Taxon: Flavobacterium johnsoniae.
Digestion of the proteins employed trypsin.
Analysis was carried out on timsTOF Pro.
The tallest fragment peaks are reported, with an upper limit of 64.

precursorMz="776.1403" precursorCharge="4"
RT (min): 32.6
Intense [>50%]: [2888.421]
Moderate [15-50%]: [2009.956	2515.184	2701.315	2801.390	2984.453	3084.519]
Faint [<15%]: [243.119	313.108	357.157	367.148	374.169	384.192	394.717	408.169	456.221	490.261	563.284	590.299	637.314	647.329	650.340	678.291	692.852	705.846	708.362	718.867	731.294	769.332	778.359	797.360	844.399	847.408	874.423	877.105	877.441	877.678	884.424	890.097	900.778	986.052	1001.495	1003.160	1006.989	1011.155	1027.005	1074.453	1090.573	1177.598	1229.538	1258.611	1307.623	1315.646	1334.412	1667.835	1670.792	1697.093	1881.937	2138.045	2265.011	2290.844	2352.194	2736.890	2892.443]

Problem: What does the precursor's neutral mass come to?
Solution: From (m/z − 1.00728) × 4 we get 3100.532 Da.

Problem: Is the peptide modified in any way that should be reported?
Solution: Yes, the peptide has carbamidomethylation on C21.

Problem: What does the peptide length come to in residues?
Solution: The peptide is 26 residues long.

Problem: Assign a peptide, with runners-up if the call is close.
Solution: {"VNSTAIYNTKPIEPYKEENIC(+57.02)FTQNK": 0.99}

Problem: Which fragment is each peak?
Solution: 490.261 = y4, 797.360 = y6, 705.846 = y11++, 1670.792 = y13, 2009.956 = y16, 2138.045 = y17, 1258.611 = y20++, 877.105 = y21+++, 900.778 = y22+++, 2801.390 = y23, 2888.421 = y24, 1001.495 = y25+++, 650.340 = b17+++, 778.359 = y12-H2O++, 2984.453 = y25-H2O, 384.192 = b4-H2O, 374.169 = internal NSTA, 877.441 = y21+++ 13C